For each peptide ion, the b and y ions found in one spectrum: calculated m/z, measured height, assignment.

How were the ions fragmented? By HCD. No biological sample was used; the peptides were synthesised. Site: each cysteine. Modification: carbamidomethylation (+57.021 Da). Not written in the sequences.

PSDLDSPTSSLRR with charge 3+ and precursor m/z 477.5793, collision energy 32
[175.119, 108] <y1>
[185.092, 108] <b2>
[300.119, 101] <b3>
[408.738, 57] <y7(2+)>
[413.203, 20] <b4>
[452.254, 670] <y8(2+)>
[509.767, 226] <y9(2+)>
[528.230, 26] <b5>
[566.309, 382] <y10(2+)>
[623.823, 416] <y11(2+)>
[667.339, 999] <y12(2+)>

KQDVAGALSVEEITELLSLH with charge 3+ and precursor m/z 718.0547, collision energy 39
[156.077, 999] <y1>
[257.161, 23] <b2>
[269.161, 207] <y2>
[335.680, 18] <b7(2+)>
[356.193, 281] <y3>
[372.188, 53] <b3>
[435.738, 45] <b9(2+)>
[469.277, 148] <y4>
[471.256, 49] <b4>
[485.272, 11] <b10(2+)>
[542.293, 54] <b5>
[582.361, 105] <y5>
[599.315, 91] <b6>
[614.314, 17] <b12(2+)>
[670.352, 263] <b7>
[711.404, 73] <y6>
[783.436, 98] <b8>
[812.451, 137] <y7>
[842.444, 15] <b16(2+)>
[870.468, 124] <b9>
[925.535, 37] <y8>
[969.536, 62] <b10>
[1054.578, 18] <y9>
[1098.579, 52] <b11>
[1183.620, 24] <y10>
[1227.622, 42] <b12>

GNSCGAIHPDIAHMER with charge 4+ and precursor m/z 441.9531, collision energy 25
[172.072, 183] <b2>
[175.119, 63] <y1>
[259.104, 277] <b3>
[286.634, 77] <y4(2+)>
[322.153, 24] <y5(2+)>
[323.492, 75] <y8(3+)>
[369.178, 159] <y9(3+)>
[378.695, 84] <y6(2+)>
[406.873, 90] <y10(3+)>
[430.552, 35] <y11(3+)>
[435.202, 110] <y3>
[449.559, 999] <y12(3+)>
[484.735, 529] <y8(2+)>
[502.903, 460] <y13(3+)>
[531.914, 324] <y14(3+)>
[553.264, 298] <y9(2+)>
[572.261, 91] <y4>
[609.806, 68] <y10(2+)>
[643.298, 35] <y5>
[645.325, 30] <y11(2+)>
[673.835, 619] <y12(2+)>
[871.409, 23] <y7>
[968.462, 176] <y8>

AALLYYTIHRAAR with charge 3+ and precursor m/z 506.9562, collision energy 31
[143.081, 132] <b2>
[175.119, 140] <y1>
[256.166, 154] <b3>
[369.250, 24] <b4>
[412.746, 41] <y7(2+)>
[494.278, 298] <y8(2+)>
[575.809, 999] <y9(2+)>
[610.353, 35] <y5>
[632.352, 708] <y10(2+)>
[688.893, 310] <y11(2+)>
[724.412, 73] <y12(2+)>

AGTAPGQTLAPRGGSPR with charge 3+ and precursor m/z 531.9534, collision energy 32
[129.066, 12] <b2>
[175.119, 26] <y1>
[230.114, 62] <b3>
[272.172, 5] <y2>
[301.151, 20] <b4>
[399.222, 16] <y8(2+)>
[455.225, 8] <b6>
[455.764, 14] <y9(2+)>
[473.247, 6] <y5>
[506.288, 41] <y10(2+)>
[570.318, 29] <y11(2+)>
[598.828, 139] <y12(2+)>
[618.328, 13] <b14(2+)>
[647.355, 999] <y13(2+)>
[682.873, 94] <y14(2+)>
[684.331, 14] <b8>
[733.397, 27] <y15(2+)>
[761.908, 6] <y16(2+)>